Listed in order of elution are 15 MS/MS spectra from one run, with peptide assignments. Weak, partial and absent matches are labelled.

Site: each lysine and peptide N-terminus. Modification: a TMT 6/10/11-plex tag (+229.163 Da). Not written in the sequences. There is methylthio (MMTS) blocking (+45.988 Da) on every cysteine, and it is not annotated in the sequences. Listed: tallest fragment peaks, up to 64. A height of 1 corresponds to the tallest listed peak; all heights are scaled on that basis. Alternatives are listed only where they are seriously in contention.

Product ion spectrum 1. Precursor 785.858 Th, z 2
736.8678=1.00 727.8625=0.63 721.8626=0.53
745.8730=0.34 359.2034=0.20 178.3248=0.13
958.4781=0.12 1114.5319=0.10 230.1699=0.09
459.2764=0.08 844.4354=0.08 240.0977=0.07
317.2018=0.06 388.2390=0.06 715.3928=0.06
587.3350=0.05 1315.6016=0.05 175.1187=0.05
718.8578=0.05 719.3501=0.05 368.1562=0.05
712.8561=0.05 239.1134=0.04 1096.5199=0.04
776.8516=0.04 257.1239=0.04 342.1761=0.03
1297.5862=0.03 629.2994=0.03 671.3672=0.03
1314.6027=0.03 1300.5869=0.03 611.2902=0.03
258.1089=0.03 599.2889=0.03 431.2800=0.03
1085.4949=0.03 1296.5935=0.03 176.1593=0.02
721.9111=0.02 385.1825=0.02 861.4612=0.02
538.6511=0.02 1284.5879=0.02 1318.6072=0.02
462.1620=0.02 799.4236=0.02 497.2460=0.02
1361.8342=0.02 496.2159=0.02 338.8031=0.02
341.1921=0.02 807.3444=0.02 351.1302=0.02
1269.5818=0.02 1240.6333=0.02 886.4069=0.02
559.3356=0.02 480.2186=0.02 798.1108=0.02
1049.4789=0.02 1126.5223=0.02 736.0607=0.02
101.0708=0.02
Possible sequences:
1. SAAQQENSS(+79.97)PSR: 0.95
Matched peaks:
101.0708: Q immonium
175.1187: y1
230.1699: intact tag
240.0977: internal QE-H2O
257.1239: internal QQ
258.1089: internal QE
317.2018: b1
341.1921: y3-H2O
342.1761: y3-NH3
359.2034: y3
388.2390: b2
431.2800: a3
459.2764: b3
559.3356: a4
587.3350: b4
629.2994: y6-H3PO4
715.3928: b5
736.8678: precursor-H3PO4++
776.8516: precursor-H2O++
844.4354: b6
886.4069: y8-H3PO4
958.4781: b7
1085.4949: y10-H3PO4
1114.5319: b9-H3PO4

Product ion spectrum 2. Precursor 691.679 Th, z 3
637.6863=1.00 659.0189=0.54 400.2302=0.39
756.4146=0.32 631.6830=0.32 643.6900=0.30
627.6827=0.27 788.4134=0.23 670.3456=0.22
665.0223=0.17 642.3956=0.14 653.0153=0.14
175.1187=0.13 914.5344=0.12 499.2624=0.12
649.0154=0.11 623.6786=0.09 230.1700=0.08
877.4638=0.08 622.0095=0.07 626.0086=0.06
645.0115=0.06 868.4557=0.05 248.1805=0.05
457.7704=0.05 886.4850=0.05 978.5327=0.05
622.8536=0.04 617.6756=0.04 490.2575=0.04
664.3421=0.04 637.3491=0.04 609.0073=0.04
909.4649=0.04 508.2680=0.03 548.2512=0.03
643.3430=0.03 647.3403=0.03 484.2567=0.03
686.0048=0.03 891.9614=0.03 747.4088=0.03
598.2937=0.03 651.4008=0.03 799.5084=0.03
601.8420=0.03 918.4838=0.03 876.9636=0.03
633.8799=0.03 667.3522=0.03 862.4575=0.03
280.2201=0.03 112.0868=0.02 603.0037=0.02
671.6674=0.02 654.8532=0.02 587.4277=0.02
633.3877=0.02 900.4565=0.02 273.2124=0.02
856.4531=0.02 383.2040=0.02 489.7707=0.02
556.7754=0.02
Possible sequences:
1. KM(+15.99)EDSSRPST(+79.97)PQR: 0.85
2. KM(+15.99)EDSSRPS(+79.97)TPQR: 0.10
The fragments leave the site open.
Matched peaks, taking the likeliest candidate:
112.0868: R-NH3 immonium
175.1187: y1
230.1700: intact tag
383.2040: y3-NH3
400.2302: y3
489.7707: b4++
499.2624: y9-H3PO4++
548.2512: y9++
556.7754: y10-H3PO4++
587.4277: b1
654.8532: b7++
659.0189: precursor-H3PO4+++
667.3522: y6-H3PO4
670.3456: precursor-CH4SO+++
686.0048: precursor-NH3+++
788.4134: b10-H3PO4++
799.5084: b3-CH4SO
914.5344: b4-CH4SO
978.5327: b4

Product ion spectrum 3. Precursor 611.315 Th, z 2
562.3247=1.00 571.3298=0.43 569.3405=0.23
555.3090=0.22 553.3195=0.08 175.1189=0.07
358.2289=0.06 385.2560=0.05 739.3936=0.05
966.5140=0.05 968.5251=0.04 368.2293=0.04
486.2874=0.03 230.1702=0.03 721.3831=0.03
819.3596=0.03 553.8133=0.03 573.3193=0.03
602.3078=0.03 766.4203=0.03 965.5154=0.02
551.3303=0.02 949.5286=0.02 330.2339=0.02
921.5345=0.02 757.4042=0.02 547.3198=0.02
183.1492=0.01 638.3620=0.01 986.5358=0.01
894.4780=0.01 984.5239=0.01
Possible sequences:
1. QQS(+79.97)PSPIR: 0.95
Matched peaks:
175.1189: y1
230.1702: intact tag
330.2339: a1
358.2289: b1
368.2293: y3-NH3
385.2560: y3
486.2874: b2
551.3303: y5-H2O
555.3090: b3-H3PO4
562.3247: precursor-H3PO4++
569.3405: y5
602.3078: precursor-H2O++
638.3620: y6-H3PO4
739.3936: b5-H3PO4
766.4203: y7-H3PO4
819.3596: b5-H2O
949.5286: b7-H3PO4

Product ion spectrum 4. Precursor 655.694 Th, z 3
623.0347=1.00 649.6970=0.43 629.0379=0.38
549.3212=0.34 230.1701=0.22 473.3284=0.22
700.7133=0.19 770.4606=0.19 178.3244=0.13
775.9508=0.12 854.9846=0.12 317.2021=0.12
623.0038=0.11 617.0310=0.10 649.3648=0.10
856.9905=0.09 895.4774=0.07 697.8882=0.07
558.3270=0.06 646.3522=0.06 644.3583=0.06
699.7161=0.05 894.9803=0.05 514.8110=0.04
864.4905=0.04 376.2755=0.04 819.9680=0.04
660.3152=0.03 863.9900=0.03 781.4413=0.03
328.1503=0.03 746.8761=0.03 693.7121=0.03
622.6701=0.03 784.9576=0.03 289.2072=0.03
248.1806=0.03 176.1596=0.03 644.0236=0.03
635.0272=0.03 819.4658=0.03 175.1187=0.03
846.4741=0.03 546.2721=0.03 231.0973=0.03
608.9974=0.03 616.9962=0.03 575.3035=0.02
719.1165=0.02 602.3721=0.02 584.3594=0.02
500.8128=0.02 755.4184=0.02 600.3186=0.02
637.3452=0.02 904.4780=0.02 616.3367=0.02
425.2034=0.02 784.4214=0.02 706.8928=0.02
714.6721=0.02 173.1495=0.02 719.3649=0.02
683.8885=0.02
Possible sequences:
1. SPGEAKS(+79.97)PAEPK: 0.99
Matched peaks:
230.1701: intact tag
289.2072: a1
317.2021: b1
376.2755: y1
473.3284: y2
514.8110: b6++
549.3212: b7-H3PO4++
584.3594: y3-H2O
600.3186: b4
602.3721: y3
623.0347: precursor-H3PO4+++
697.8882: b10-H3PO4++
746.8761: b10++
770.4606: y5
775.9508: y11-H3PO4++

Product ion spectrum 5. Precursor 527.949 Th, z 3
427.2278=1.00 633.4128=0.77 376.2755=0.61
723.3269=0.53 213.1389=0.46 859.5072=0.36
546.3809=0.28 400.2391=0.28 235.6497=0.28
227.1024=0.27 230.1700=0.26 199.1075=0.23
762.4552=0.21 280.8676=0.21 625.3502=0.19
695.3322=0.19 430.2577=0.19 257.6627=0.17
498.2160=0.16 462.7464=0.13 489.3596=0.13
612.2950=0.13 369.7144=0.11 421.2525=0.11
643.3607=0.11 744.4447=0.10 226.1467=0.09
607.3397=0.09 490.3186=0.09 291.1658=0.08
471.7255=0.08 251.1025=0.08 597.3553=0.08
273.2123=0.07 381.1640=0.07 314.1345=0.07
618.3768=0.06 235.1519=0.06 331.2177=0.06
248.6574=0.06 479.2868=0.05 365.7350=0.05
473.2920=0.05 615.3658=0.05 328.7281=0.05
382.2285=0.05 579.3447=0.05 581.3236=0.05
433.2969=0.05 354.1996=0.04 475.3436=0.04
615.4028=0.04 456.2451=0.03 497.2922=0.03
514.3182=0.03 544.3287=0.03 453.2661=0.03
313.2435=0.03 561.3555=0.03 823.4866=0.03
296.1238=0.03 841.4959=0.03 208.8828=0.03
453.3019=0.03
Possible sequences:
1. TS(+79.97)PQPESGIK: 0.99
Matched peaks:
199.1075: internal PE-CO
227.1024: internal PE
230.1700: intact tag
296.1238: internal PES-H2O
314.1345: internal PES
331.2177: b1
376.2755: y1
400.2391: b2-H3PO4
421.2525: y6-H2O++
430.2577: y6++
489.3596: y2
497.2922: b3-H3PO4
498.2160: b2
546.3809: y3
615.4028: y4-H2O
625.3502: b4-H3PO4
633.4128: y4
695.3322: a4
723.3269: b4
744.4447: y5-H2O
762.4552: y5
841.4959: y6-H2O
859.5072: y6

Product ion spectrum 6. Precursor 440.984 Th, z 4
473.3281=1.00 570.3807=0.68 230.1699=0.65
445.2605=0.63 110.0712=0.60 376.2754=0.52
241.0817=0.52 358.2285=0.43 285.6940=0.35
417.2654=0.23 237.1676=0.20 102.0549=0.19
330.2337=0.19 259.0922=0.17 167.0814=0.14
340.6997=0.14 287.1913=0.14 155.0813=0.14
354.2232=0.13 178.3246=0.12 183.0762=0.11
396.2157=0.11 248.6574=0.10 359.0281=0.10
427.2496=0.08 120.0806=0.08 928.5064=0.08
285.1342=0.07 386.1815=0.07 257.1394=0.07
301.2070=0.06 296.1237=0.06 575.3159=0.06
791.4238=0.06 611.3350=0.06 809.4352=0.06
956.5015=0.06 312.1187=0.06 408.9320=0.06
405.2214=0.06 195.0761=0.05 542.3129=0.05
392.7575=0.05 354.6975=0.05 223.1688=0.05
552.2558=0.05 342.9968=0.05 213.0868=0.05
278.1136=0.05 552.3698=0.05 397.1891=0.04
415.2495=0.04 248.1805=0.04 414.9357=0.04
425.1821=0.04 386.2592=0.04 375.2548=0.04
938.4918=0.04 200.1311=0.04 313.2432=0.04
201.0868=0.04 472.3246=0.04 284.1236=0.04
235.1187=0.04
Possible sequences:
1. GASPS(+79.97)PTFHPPK: 0.95
Matched peaks:
110.0712: H immonium
120.0806: F immonium
230.1699: intact tag
235.1187: internal HP
237.1676: y2++
257.1394: internal FH-CO
285.1342: internal FH
285.6940: y3++
287.1913: b1
330.2337: a2
354.2232: y4++
358.2285: b2
376.2754: y1
386.1815: internal TFH
417.2654: a3
427.2496: b3-H2O
445.2605: b3
473.3281: y2
542.3129: b4
552.3698: y3-H2O
570.3807: y3
611.3350: b5-H3PO4
809.4352: b7-H3PO4
956.5015: b8-H3PO4

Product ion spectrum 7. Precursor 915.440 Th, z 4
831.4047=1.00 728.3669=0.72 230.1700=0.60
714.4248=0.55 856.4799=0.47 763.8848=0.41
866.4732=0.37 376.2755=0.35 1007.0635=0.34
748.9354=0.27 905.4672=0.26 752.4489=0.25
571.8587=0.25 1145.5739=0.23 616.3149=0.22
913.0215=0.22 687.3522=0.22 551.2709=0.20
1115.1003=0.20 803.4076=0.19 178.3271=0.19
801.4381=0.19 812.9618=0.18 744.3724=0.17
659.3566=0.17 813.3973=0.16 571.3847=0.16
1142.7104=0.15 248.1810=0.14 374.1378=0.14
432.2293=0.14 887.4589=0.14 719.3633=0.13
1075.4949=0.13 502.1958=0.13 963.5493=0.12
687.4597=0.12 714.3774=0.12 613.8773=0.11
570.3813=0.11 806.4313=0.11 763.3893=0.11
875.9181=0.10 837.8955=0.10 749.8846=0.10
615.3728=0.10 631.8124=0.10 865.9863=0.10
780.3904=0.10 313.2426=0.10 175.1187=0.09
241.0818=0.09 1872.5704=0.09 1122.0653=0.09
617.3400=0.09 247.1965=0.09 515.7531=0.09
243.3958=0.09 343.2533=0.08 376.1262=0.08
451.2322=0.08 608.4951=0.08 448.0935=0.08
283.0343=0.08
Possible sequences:
1. DSPSAGSPM(+15.99)EQSESTLSQS(+79.97)PTSPTTRPTLK: 0.90
Matched peaks:
230.1700: intact tag
374.1378: internal PM(+15.99)E
376.2755: y1
432.2293: b2
502.1958: internal PM(+15.99)EQ
571.8587: y8++
615.3728: y9++
616.3149: b4
659.3566: a5
687.3522: b5
687.4597: y4
714.4248: y11++
744.3724: b6
748.9354: y12-H3PO4++
803.4076: a7
812.9618: y13-H3PO4++
813.3973: b7-H2O
831.4047: b7
856.4799: y14-H3PO4++
905.4672: y14++
913.0215: y15-H3PO4++
963.5493: y16-H3PO4++
1007.0635: y17-H3PO4++
1075.4949: b9
1115.1003: y19-H3PO4++
1142.7104: y8

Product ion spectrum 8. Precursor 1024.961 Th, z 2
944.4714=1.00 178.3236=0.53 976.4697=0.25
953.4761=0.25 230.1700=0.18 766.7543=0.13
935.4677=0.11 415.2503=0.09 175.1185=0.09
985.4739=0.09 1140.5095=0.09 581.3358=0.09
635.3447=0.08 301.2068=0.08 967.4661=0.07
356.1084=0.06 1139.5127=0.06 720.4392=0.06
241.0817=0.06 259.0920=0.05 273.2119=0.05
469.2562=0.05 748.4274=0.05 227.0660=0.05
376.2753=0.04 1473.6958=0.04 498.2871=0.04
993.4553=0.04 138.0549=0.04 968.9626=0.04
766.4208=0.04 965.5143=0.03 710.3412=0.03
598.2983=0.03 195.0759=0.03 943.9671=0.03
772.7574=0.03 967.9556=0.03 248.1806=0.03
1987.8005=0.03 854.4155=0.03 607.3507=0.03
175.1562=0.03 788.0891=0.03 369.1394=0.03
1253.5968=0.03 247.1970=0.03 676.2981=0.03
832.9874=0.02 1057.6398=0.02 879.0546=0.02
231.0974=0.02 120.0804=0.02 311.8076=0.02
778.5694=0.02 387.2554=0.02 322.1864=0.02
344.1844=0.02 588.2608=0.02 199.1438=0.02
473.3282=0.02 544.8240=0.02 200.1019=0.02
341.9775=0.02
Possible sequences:
1. ANM(+15.99)HIS(+79.97)ESQQEFFR: 0.55
2. ANM(+15.99)HISES(+79.97)QQEFFR: 0.30
The fragments leave the site open.
Matched peaks, taking the likeliest candidate:
120.0804: F immonium
175.1185: y1
230.1700: intact tag
273.2119: a1
301.2068: b1
322.1864: y2
387.2554: a2
415.2503: b2
469.2562: y3
498.2871: b3-CH4SO
598.2983: y4
635.3447: b4-CH4SO
748.4274: b5-CH4SO
854.4155: y6
1139.5127: y9-H3PO4

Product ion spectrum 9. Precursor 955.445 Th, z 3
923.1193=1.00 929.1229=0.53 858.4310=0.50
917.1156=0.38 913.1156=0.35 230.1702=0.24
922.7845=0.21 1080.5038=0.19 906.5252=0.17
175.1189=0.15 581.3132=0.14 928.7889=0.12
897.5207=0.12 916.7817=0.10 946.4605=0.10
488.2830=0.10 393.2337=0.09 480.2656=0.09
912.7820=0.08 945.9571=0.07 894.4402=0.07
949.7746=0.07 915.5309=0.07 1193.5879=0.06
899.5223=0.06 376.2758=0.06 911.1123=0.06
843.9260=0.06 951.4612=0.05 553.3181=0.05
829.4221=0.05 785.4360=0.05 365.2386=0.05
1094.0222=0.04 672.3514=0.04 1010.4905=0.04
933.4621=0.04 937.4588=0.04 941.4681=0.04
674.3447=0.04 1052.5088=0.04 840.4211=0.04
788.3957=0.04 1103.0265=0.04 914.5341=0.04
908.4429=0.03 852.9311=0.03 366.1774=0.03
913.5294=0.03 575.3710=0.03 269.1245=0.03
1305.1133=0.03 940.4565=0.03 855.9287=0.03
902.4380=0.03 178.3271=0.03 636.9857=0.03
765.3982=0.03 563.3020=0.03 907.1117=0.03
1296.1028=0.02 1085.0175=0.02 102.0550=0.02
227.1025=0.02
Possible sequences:
1. YSTPSEGEIPERYST(+79.97)PSGEALER: 0.90
2. YSTPSEGEIPERYS(+79.97)TPSGEALER: 0.05
The fragments leave the site open.
Matched peaks, taking the likeliest candidate:
102.0550: E immonium
175.1189: y1
230.1702: intact tag
365.2386: a1
393.2337: b1
480.2656: b2
488.2830: y4
553.3181: a3
563.3020: b3-H2O
581.3132: b3
674.3447: y6
765.3982: b5
788.3957: b12++
840.4211: y8-H2O
843.9260: y15-H3PO4++
858.4310: y8
894.4402: b6
908.4429: y16-H3PO4++
922.7845: precursor-H3PO4+++
941.4681: y9-H3PO4
949.7746: precursor-NH3+++
951.4612: b7
1052.5088: a8
1080.5038: b8
1193.5879: b9

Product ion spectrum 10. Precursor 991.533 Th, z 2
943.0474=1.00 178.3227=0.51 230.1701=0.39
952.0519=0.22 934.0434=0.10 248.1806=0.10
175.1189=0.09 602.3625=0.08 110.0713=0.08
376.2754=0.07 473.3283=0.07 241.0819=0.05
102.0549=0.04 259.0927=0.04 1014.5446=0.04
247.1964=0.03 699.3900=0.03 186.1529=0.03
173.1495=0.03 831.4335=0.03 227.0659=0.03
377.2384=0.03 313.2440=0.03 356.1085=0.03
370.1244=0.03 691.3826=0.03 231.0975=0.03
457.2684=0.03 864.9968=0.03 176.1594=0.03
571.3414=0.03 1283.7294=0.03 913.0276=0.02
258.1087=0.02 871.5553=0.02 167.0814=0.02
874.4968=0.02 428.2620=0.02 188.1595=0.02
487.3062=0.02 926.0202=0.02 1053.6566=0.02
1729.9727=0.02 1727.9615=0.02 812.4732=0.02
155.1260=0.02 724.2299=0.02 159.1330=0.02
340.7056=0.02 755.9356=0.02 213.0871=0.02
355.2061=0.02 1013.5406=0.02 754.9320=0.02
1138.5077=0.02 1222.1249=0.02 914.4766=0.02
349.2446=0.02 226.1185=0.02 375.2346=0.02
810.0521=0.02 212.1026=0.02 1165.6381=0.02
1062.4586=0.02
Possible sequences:
1. FHKVT(+79.97)NDNLLSR: 0.90
Matched peaks:
110.0713: H immonium
175.1189: y1
230.1701: intact tag
349.2446: a1
375.2346: y3
377.2384: b1
602.3625: y5
831.4335: y7
871.5553: b3
914.4766: y8-H3PO4
1013.5406: y9-H3PO4
1053.6566: b5-H3PO4

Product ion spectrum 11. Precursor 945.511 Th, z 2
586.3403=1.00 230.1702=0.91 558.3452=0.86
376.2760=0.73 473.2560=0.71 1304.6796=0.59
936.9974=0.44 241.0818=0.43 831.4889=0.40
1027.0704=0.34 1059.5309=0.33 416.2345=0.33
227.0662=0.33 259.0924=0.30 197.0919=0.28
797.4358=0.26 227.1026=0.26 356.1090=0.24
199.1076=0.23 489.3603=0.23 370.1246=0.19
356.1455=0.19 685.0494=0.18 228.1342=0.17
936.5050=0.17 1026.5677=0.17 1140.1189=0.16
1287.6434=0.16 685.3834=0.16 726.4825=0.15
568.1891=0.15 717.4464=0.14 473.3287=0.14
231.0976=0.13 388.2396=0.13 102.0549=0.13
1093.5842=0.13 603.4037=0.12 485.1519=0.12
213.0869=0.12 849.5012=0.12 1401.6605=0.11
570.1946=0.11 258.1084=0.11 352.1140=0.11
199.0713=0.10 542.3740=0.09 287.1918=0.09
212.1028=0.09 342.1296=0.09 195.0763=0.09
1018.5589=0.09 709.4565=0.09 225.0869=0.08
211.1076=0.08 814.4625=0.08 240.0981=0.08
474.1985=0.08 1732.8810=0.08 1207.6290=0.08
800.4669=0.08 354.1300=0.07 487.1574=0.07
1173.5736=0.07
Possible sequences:
1. GEGLPNFDNNNIK: 0.99
Matched peaks:
102.0549: E immonium
212.1028: internal PN
228.1342: internal NI
230.1702: intact tag
287.1918: b1
376.2760: y1
388.2396: a2
416.2345: b2
473.2560: b3
474.1985: internal PNFD
489.3603: y2
558.3452: a4
586.3403: b4
603.4037: y3
717.4464: y4
797.4358: b6
814.4625: y5-NH3
831.4889: y5
936.5050: precursor-H2O++
936.9974: precursor-NH3++
1059.5309: b8
1093.5842: y7
1173.5736: b9
1207.6290: y8
1287.6434: y9-NH3
1304.6796: y9
1401.6605: b11

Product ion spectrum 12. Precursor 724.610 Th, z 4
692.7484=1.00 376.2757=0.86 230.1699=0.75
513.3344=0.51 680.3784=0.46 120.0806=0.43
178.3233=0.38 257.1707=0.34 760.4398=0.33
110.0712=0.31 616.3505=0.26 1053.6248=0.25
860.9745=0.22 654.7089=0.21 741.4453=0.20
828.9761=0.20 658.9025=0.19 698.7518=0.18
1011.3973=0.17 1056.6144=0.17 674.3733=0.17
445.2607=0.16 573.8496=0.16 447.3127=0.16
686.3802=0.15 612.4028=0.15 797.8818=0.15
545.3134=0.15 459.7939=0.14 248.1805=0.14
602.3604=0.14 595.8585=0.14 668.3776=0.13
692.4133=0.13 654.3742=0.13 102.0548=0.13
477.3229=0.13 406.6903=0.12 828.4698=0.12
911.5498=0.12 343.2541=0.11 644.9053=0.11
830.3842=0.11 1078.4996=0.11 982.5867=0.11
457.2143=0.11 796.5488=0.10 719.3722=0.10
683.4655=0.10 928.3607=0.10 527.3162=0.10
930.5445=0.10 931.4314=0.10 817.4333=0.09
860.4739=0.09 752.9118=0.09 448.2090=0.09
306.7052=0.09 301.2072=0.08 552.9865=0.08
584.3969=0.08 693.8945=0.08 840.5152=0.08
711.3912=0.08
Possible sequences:
1. SQS(+79.97)SNDTFPTAM(+15.99)HIAAAVEVHK: 0.50
2. SQSS(+79.97)NDTFPTAM(+15.99)HIAAAVEVHK: 0.45
The fragments leave the site open.
Matched peaks, taking the likeliest candidate:
102.0548: E immonium
110.0712: H immonium
120.0806: F immonium
230.1699: intact tag
257.1707: y2++
306.7052: y3++
376.2757: y1
445.2607: b2
513.3344: y2
527.3162: y8++
612.4028: y3
741.4453: y4
752.9118: y12-NH3++
828.4698: y14-CH4SO++
828.9761: y14-CH4SO++ 13C
830.3842: b6-H3PO4
840.5152: y5
860.4739: y14++
911.5498: y6
928.3607: b6
931.4314: b7-H3PO4
982.5867: y7
1011.3973: b7-H2O
1053.6248: y8
1078.4996: b8-H3PO4

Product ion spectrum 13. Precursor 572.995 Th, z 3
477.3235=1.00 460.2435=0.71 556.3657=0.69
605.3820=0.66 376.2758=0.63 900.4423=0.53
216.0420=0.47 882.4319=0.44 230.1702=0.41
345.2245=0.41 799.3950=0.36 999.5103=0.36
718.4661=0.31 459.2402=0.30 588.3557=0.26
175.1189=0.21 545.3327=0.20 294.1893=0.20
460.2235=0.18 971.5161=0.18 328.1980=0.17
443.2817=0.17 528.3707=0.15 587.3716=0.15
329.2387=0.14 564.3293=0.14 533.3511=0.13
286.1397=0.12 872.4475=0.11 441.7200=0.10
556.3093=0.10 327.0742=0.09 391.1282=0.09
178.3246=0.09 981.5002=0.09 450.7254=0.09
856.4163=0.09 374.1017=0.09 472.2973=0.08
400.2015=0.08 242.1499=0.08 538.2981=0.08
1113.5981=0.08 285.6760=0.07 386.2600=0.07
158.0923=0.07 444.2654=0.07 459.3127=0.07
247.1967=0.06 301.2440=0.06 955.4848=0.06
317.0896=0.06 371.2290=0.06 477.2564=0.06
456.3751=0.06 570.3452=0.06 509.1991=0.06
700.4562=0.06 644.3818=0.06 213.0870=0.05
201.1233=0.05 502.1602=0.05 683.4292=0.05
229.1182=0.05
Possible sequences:
1. VGGIY(+79.97)TVLQTK: 0.99
Matched peaks:
201.1233: internal TV
216.0420: Y(ph) immonium
230.1702: intact tag
242.1499: internal LQ
294.1893: y3-H2O++
301.2440: a1
329.2387: b1
376.2758: y1
386.2600: b2
443.2817: b3
459.3127: y2-H2O
477.3235: y2
528.3707: a4
556.3657: b4
587.3716: y3-H2O
588.3557: y3-NH3
605.3820: y3
700.4562: y4-H2O
718.4661: y4
799.3950: b5
872.4475: a6
882.4319: b6-H2O
900.4423: b6
971.5161: a7
981.5002: b7-H2O
999.5103: b7

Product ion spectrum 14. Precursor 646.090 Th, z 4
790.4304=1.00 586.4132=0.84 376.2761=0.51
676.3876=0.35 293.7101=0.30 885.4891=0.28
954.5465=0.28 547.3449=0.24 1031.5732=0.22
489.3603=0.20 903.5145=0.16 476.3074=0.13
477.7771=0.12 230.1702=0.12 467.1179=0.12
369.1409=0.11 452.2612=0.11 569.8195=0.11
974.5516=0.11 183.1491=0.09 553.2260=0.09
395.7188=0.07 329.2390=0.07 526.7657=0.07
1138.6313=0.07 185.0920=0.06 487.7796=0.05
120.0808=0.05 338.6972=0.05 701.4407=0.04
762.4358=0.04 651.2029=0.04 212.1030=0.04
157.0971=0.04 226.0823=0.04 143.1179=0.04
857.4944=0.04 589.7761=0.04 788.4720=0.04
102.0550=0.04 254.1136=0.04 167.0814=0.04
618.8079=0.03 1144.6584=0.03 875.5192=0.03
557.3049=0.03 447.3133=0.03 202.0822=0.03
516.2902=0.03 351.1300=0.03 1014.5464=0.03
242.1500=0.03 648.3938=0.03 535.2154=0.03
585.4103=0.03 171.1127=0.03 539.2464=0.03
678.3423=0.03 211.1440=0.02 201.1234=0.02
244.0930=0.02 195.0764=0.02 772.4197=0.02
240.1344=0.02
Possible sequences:
1. VFAENLAGLSNPSPS(+79.97)SDPIK: 0.90
Matched peaks:
102.0550: E immonium
120.0808: F immonium
143.1179: internal GL-CO
157.0971: internal PS-CO
167.0814: internal PS-H2O
171.1127: internal GL
183.1491: internal PI-CO
185.0920: internal PS
201.1234: internal LS
202.0822: internal SN
211.1440: internal PI
212.1030: internal NP
226.0823: internal EN-H2O
230.1702: intact tag
242.1500: internal LAG
244.0930: internal EN
293.7101: y3++
329.2390: b1
376.2761: y1
467.1179: internal PS(+79.97)SD
476.3074: b2
477.7771: y7-H3PO4++
489.3603: y2
526.7657: y7++
547.3449: b3
569.8195: y9-H3PO4++
586.4132: y3
618.8079: y9++
648.3938: a4
651.2029: internal PSPS(+79.97)SD
676.3876: b4
701.4407: y4
762.4358: a5
772.4197: b5-H2O
788.4720: y5
790.4304: b5
857.4944: y6-H3PO4
875.5192: a6
903.5145: b6
954.5465: y7-H3PO4
974.5516: b7
1014.5464: b8-NH3
1031.5732: b8
1138.6313: y9-H3PO4
1144.6584: b9

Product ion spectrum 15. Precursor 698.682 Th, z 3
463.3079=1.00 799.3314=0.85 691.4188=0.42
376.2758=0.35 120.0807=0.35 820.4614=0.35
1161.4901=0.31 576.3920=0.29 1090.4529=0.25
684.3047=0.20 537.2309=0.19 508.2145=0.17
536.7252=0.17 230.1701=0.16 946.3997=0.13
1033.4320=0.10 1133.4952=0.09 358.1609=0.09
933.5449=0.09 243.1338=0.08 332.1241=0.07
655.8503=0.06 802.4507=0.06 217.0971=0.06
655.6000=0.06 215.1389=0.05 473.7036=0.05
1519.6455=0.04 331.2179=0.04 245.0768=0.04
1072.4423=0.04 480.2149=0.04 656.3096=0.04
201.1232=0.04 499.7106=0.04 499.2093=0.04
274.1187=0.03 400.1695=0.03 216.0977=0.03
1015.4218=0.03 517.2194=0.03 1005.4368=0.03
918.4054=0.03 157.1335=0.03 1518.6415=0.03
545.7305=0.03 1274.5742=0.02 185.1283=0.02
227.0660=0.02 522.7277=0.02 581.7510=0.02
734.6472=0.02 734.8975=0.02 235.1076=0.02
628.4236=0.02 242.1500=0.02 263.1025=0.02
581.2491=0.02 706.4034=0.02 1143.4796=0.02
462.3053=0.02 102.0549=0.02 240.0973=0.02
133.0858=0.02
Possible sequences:
1. TCGFDFSGALEDISK: 0.99
Matched peaks:
102.0549: E immonium
120.0807: F immonium
157.1335: internal AL-CO
185.1283: internal AL
201.1232: internal IS
215.1389: internal LE-CO
216.0977: internal SGA
217.0971: internal FS-H2O
227.0660: internal ED-H2O
230.1701: intact tag
235.1076: internal FS
242.1500: internal GAL
243.1338: internal LE
245.0768: internal ED
263.1025: internal FD
331.2179: b1
358.1609: internal LED
376.2758: y1
463.3079: y2
480.2149: b2
537.2309: b3
576.3920: y3
656.3096: a4
684.3047: b4
691.4188: y4
799.3314: b5
802.4507: y5-H2O
820.4614: y5
918.4054: a6
933.5449: y6
946.3997: b6
1005.4368: a7
1015.4218: b7-H2O
1033.4320: b7
1072.4423: b8-H2O
1090.4529: b8
1133.4952: a9
1143.4796: b9-H2O
1161.4901: b9
1274.5742: b10
1518.6415: b12
1519.6455: b12 13C

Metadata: Sample origin: Mus musculus. The sample: strain: C57BL/6J; material: quadriceps muscle; extract: TiO2 phosphopeptide enrichment (acetyl-lysine flow-through); sex: male; mixed groups: young, aged, aged + Corylin, pooled reference. Digest: trypsin. Acquisition was done on Orbitrap Fusion Lumos.